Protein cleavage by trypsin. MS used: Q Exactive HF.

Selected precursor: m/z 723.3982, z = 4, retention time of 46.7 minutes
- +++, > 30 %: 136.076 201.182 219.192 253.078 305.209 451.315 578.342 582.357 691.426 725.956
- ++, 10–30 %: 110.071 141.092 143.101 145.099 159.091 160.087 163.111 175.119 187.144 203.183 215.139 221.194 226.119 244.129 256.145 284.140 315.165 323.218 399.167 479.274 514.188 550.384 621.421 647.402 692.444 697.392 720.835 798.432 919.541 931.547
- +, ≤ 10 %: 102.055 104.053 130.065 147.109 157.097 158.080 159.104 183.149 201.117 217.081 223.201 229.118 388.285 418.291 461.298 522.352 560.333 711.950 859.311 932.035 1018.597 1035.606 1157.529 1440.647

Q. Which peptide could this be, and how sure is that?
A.
#1 (itraq8)-SSVLLDVK(itraq8)PWDDETDMK(itraq8)	99%

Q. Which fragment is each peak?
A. y1+ 451.315, b8++ 725.956, b3+ 578.342, cleaved tag 305.209, y2+ 582.357, b4+ 691.426, b6+ 919.541, b2+ 479.274, imm(W) 159.091, y3+ 697.392, int(PWD) 399.167, y9++ 720.835, int(PWDD) 514.188, y4+ 798.432, int(DVK(itraq8)) 647.402, imm(M) 104.053, imm(E) 102.055, y9+ 1440.647, b3-H2O+ 560.333, b7+ 1018.597, y7+ 1157.529

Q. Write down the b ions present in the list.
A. b2, b3, b4, b6, b7 and b8.

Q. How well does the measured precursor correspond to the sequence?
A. Theoretical m/z 723.3963; mass error +2.6 ppm.